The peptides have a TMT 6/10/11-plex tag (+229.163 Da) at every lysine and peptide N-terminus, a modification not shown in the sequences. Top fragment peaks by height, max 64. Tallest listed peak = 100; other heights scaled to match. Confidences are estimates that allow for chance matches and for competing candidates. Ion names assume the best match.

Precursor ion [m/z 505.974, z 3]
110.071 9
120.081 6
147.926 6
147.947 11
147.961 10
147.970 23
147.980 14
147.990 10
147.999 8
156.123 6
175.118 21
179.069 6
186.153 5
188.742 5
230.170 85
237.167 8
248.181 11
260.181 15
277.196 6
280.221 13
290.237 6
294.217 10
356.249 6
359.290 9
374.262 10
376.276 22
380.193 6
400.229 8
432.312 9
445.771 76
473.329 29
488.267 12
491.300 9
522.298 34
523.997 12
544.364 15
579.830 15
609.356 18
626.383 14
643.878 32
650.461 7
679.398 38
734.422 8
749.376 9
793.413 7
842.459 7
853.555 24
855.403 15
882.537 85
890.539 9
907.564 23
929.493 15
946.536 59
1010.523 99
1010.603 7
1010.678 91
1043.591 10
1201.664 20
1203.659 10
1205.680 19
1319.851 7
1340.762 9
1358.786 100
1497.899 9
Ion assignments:
y1 376.276
y2 473.329
y2(2+) 237.167
y3 626.383
y5 842.459
y6 929.493
b1(2+) 294.217
b4 890.539
b4(2+) 445.771
b5 1043.591
b5(2+) 522.298
y3-NH3 609.356
Imm-H 110.071
tag ion 230.170
Potential peptides:
  KSTDH[Oxidation]PK | high, 90%
Molecular formula: C58[13C]12H117N14[15N]3O19
Theoretical neutral mass: 1514.9025 Da
Bond coverage: 5 of 6
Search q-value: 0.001
Residues the ladder does not order: T3-D4

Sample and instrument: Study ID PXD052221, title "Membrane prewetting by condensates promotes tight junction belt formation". The biological source of the sample is Canis lupus familiaris. The proteins were cleaved with trypsin. The instrument in this experiment was Orbitrap Fusion Lumos.